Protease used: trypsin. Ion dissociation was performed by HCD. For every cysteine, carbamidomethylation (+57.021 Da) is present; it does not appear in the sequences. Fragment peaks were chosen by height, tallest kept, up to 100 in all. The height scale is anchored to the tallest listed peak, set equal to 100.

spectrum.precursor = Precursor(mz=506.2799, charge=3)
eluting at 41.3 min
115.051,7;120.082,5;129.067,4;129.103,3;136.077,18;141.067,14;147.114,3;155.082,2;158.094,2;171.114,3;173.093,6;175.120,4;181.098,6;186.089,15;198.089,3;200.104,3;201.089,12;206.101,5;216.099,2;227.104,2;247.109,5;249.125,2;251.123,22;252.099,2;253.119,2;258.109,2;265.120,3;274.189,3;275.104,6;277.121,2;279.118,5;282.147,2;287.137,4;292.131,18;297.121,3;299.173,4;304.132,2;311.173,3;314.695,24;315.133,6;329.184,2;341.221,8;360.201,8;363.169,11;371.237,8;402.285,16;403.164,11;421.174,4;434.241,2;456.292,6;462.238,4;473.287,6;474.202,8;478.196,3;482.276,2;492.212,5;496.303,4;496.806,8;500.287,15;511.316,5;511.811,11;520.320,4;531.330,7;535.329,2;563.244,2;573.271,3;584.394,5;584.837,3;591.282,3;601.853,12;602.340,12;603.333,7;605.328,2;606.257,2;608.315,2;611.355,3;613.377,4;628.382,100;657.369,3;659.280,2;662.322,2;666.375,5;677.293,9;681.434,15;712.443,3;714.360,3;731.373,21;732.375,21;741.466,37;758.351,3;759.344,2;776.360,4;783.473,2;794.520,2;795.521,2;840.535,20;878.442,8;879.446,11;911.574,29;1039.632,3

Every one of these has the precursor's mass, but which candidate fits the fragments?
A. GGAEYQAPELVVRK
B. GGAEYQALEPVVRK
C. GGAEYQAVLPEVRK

It is C, GGAEYQAVLPEVRK.

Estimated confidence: confident
Marked peaks:
m/z 628.382: y5
m/z 741.466: y6
m/z 911.574: y8
m/z 314.695: y5²⁺
m/z 840.535: y7
m/z 292.131: internal YQ
m/z 136.077: immonium Y
m/z 402.285: y3
m/z 186.089: b3
m/z 601.853: y10²⁺
m/z 201.089: internal AE
m/z 363.169: internal YQA
m/z 511.811: y9-NH3²⁺
m/z 403.164: internal EYQ-H2O
m/z 677.293: b7
m/z 371.237: y6²⁺
m/z 531.330: y4
m/z 115.051: b2
m/z 456.292: y8²⁺
m/z 173.093: internal AE-CO
m/z 315.133: b4
m/z 511.316: y9-H2O²⁺
m/z 666.375: y11²⁺
m/z 492.212: internal AEYQ
m/z 299.173: internal QAV
m/z 421.174: internal EYQ
m/z 462.238: internal YQAV
m/z 520.320: y9²⁺
m/z 129.067: internal GA
m/z 287.137: a4
m/z 776.360: b8
m/z 200.104: internal QA
m/z 657.369: y11-H2O²⁺
m/z 129.103: y1-H2O
m/z 171.114: internal AV
m/z 147.114: y1
m/z 478.196: b5
m/z 611.355: y5-NH3
m/z 1039.632: y9
m/z 297.121: b4-H2O
m/z 758.351: b8-H2O
m/z 659.280: b7-H2O
m/z 258.109: internal GAE
m/z 482.276: internal PEVR
m/z 158.094: a3
m/z 227.104: internal PE
m/z 606.257: b6